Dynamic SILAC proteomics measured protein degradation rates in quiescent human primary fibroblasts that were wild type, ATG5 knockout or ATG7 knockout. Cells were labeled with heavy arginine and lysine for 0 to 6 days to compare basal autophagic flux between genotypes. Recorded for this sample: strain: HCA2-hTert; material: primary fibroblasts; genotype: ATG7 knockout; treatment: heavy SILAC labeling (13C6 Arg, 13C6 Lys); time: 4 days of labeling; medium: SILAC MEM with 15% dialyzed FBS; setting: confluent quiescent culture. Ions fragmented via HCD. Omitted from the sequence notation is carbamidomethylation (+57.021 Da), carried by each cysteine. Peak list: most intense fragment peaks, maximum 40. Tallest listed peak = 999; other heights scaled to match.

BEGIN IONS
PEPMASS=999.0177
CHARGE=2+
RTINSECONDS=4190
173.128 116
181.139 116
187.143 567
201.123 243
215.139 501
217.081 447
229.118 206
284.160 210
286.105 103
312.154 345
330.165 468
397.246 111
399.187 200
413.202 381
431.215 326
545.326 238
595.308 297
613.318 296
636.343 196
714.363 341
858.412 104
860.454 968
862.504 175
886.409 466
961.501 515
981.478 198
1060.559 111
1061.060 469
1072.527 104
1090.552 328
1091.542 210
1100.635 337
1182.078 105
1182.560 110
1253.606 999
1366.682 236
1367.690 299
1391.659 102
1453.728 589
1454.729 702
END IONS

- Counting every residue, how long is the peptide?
  Peptide length = 18 residues.

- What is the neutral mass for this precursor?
  A neutral mass of 1996.021 Da follows from (m/z − 1.00728) × 2.

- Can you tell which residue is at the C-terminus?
  Lysine, i.e. K.

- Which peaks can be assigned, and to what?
  LS-CO internal at 173.128, a2 at 187.143, LS internal at 201.123, b2 at 215.139, DT internal at 217.081, LD internal at 229.118, b3-H2O at 312.154, b3 at 330.165, b4-H2O at 413.202, b4 at 431.215, y5 at 545.326, b6-H2O at 613.318, y8 at 860.454, y9 at 961.501, y10-H2O at 1072.527, y10 at 1090.552, y11 at 1253.606, y12 at 1366.682, y12 13C at 1367.690, y13 at 1453.728, y13 13C at 1454.729

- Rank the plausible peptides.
    TLDTLSIYETPSMGLLDK 0.99

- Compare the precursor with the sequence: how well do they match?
  Computed m/z 999.0110, giving +6.7 ppm error.

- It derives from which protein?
  Eukaryotic translation initiation factor 3 subunit B (EIF3B, P55884), residues 442 to 459.

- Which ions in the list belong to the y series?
  y5, y8, y9, y10, y11, y12 and y13.